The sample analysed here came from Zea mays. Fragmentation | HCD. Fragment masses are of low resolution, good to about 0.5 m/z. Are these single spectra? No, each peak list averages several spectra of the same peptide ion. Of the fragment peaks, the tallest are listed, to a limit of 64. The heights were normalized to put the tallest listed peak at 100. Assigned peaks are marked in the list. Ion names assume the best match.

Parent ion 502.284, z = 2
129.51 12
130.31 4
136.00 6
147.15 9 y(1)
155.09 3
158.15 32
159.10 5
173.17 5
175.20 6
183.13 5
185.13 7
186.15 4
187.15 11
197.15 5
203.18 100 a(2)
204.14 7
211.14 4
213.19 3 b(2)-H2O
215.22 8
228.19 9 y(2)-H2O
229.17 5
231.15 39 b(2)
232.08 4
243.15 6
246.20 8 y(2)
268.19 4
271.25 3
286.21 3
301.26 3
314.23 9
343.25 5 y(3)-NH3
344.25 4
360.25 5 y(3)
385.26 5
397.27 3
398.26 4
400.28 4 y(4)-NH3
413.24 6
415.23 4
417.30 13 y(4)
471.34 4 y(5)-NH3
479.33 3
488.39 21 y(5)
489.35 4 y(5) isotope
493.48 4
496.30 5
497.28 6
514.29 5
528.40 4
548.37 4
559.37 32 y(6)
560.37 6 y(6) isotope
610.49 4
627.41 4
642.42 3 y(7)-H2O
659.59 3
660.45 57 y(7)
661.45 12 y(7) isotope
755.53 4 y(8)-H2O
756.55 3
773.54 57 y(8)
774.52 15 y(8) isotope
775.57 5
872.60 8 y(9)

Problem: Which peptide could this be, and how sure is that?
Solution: MVITAAGNVK - 99%

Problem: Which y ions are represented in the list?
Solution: y1, y2, y3, y4, y5, y6, y7, y8 and y9.

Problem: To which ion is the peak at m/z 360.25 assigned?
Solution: m/z: 360.25 | Ion: y(3) | Description: the last 3 residues (NVK), charge 1+